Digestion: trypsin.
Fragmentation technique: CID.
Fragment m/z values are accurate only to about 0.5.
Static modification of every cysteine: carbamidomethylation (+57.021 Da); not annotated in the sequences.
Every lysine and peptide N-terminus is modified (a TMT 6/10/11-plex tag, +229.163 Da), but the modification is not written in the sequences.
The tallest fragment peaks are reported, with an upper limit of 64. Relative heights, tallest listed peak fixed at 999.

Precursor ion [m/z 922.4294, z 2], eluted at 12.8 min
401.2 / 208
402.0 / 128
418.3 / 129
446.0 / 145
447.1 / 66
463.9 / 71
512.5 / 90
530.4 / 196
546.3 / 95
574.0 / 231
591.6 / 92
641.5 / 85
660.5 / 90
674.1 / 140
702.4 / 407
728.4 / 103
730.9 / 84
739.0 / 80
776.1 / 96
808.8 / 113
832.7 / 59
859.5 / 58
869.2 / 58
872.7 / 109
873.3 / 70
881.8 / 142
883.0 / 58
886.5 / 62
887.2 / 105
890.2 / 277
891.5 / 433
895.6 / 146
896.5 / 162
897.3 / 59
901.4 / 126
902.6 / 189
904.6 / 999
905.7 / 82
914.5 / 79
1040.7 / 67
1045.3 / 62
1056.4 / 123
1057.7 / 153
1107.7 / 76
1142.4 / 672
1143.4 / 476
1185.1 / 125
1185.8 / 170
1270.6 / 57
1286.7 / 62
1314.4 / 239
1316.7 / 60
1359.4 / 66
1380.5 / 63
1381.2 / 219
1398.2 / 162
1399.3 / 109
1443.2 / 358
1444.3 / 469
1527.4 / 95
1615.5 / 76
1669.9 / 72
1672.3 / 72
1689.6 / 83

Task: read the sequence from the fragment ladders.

The precursor appears at m/z 922.4294 with charge 2+; its neutral mass is 1842.844 Da.

y ladder from the C-terminus, baseline water + proton = 19.018:
y ion 401.2: +382.2 = a gap (residues unknown)
y ion 1045.3: +644.1 = a gap (residues unknown)
y ion 1142.4: +97.1 = P
y ion 1270.6: +128.2 = Q
y ion 1527.4: +256.8 = a gap that may be A + W, or C(+57.02) + P, or E + Q, or R + T (this step gives no order)
Remaining mass between the last y ion and MH+: 316.5 = S with the terminal +229.16

Reading the b ions from the N-terminus, with a proton (1.007) as the start:
b2 446.0: +445.0 = a gap that may be D + T, or E + S, after taking off the terminal +229.16 (this step gives no order)
b3 574.0: +128.0 = Q
b4 702.4: +128.4 = Q
b ion 1056.4: +354.0 = a gap (residues unknown)
b ion 1314.4: +258.0 = a mass that would fit E + E
b ion 1443.2: +128.8 = E
Subtracting water and the last b ion from MH+: 382.6 = a gap (residues unknown)

Given the precursor mass, the b ion at 446.0 and the y ion at 1527.4 break bonds that are 128.5 apart: E
Given the precursor mass, the b ion at 1056.4 and the y ion at 1045.3 break bonds that are 256.8 apart: a gap that may be A + W, or C(+57.02) + P, or E + Q, or R + T (this step gives no order)

Together the steps give SEQQP{256.8}{258.0}E{382.2}, with each open stretch written as its mass.

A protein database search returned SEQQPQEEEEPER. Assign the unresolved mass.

256.8 Da is QE, whose residues add up to 257.101.
258.0 Da is EE, whose residues add up to 258.085.
382.2 Da is PER, whose residues add up to 382.196.
The peptide's calculated mass is 1842.843 Da.

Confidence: confident
Peak identities: 401.2 is y3+ | 1045.3 is y8+ | 1142.4 is y9+ | 1270.6 is y10+ | 1527.4 is y12+ | 446.0 is b2+ | 574.0 is b3+ | 702.4 is b4+ | 1056.4 is b7+ | 1314.4 is b9+ | 1443.2 is b10+ | 1380.5 is y11-H2O+ | 546.3 is a3+ | 674.1 is a4+ | 1143.4 is y9+ isotope